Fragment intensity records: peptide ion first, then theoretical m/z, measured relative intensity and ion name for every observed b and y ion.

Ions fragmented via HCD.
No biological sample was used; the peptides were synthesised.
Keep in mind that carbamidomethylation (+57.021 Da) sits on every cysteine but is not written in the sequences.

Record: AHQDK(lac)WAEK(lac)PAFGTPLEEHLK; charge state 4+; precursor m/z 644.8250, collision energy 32
147.1128	77	y(1)
209.1033	33	b(2)
218.1065	9	b(5) 3+
260.1969	25	y(2)
384.7162	8	y(6) 2+
397.2558	10	y(3)
419.6957	25	b(6) 2+
433.2425	65	y(7) 2+
455.2143	21	b(7) 2+
513.6119	26	y(13) 3+
519.7356	3	b(8) 2+
526.2984	21	y(4)
571.2740	13	b(14) 3+
580.3052	8	y(15) 3+
585.8113	17	y(10) 2+
619.7936	9	b(9) 2+
621.3299	51	y(11) 2+
652.3049	75	b(5)
655.3409	27	y(5)
669.8563	100	y(12) 2+
703.8386	6	b(11) 2+
747.3793	2	y(18) 3+
768.4250	41	y(6)
769.9143	29	y(13) 2+
805.8835	52	b(13) 2+
838.3842	29	b(6)
865.4778	99	y(7)
909.4213	32	b(7)
966.5255	3	y(8)
1023.5469	76	y(9)
1038.4640	42	b(8)
1170.6154	19	y(10)
1338.7052	30	y(12)

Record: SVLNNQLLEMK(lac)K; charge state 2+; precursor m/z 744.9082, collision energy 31
147.1128	93	y(1)
187.1077	100	b(2)
300.1918	36	b(3)
347.2289	63	y(2)
417.2437	8	y(6) 2+
478.2694	36	y(3)
528.2776	12	b(5)
538.2944	5	y(8) 2+
595.3159	17	y(9) 2+
607.3120	40	y(4)
651.8579	4	y(10) 2+
656.3362	5	b(6)
701.3922	11	y(11) 2+
720.3961	37	y(5)
769.4203	2	b(7)
833.4801	38	y(6)
882.5043	2	b(8)
961.5387	9	y(7)
1011.5469	9	b(9)
1075.5817	20	y(8)
1189.6245	48	y(9)
1302.7086	15	y(10)

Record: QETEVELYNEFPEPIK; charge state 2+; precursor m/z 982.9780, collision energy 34
147.1128	43	y(1)
258.1085	33	b(2)
260.1969	8	y(2)
357.2496	100	y(3)
359.1561	15	b(3)
486.2922	8	y(4)
488.1987	19	b(4)
583.3450	100	y(5)
587.2672	7	b(5)
730.4134	36	y(6)
829.3938	5	b(7)
859.4560	8	y(7)
973.4989	26	y(8)
1136.5623	48	y(9)
1249.6464	29	y(10)
1378.6890	36	y(11)
1477.7573	16	y(12)
1606.7999	10	y(13)
1707.8475	9	y(14)

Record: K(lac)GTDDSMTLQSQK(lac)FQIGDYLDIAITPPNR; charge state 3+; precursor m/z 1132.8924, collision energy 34
175.1190	19	y(1)
258.1448	40	b(2)
359.1925	8	b(3)
483.2674	100	y(4)
584.3151	35	y(5)
589.2464	5	b(5)
697.3992	9	y(6)
768.4363	25	y(7)
782.8616	7	b(13) 2+
881.5203	17	y(8)
996.5472	16	y(9)
1109.6313	9	y(10)
1149.5093	6	b(10)
1272.6947	15	y(11)
1387.7216	5	y(12)
1444.7430	37	y(13)
1457.7050	11	b(25) 2+
1557.8271	11	y(14)

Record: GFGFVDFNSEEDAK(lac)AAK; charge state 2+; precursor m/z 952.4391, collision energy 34
147.1128	18	y(1)
205.0972	67	b(2)
218.1499	17	y(2)
262.1186	100	b(3)
289.1870	30	y(3)
409.1870	21	b(4)
489.3031	38	y(4)
508.2554	7	b(5)
560.3402	44	y(5)
623.2824	6	b(6)
675.3672	25	y(6)
770.3508	3	b(7)
804.4098	28	y(7)
933.4524	19	y(8)
1020.4844	57	y(9)
1134.5273	66	y(10)
1281.5957	44	y(11)
1396.6227	78	y(12)
1495.6910	34	y(13)
1699.7810	3	y(15)

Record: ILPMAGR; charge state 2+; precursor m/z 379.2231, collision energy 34
175.1190	59	y(1)
227.1754	6	b(2)
232.1404	15	y(2)
266.1390	19	y(5) 2+
303.1775	46	y(3)
434.2180	77	y(4)
531.2708	100	y(5)
644.3549	4	y(6)

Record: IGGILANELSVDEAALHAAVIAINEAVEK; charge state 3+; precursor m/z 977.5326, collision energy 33
147.1128	30	y(1)
171.1128	21	b(2)
228.1343	100	b(3)
276.1554	21	y(2)
288.1554	4	y(5) 2+
341.2183	56	b(4)
345.1768	8	y(6) 2+
375.2238	11	y(3)
446.2609	14	y(4)
454.3024	7	b(5)
575.3035	7	y(5)
639.3824	4	b(7)
682.8802	4	y(13) 2+
689.3464	20	y(6)
802.4305	15	y(7)
873.4677	24	y(8)
923.4889	5	b(19) 2+
932.4942	12	y(18) 2+
982.0284	5	y(19) 2+
986.5517	30	y(9)
1025.5444	20	y(20) 2+
1082.0864	11	y(21) 2+
1085.6201	12	y(10)
1146.6077	11	y(22) 2+
1156.6572	22	y(11)
1203.6292	17	y(23) 2+
1227.6943	34	y(12)
1239.1477	21	y(24) 2+
1295.6898	13	y(25) 2+
1364.7533	31	y(13)
1382.7162	12	b(14)
1477.8373	11	y(14)
1548.8744	7	y(15)

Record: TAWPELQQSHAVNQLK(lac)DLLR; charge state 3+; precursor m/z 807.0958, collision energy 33
173.0921	25	b(2)
175.1190	100	y(1)
288.2030	20	y(2)
401.2871	17	y(3)
918.0103	16	y(15) 2+
982.5316	16	y(16) 2+
1010.0002	21	b(17) 2+
1031.0580	48	y(17) 2+
1071.6157	15	y(8)
1241.7212	22	y(10)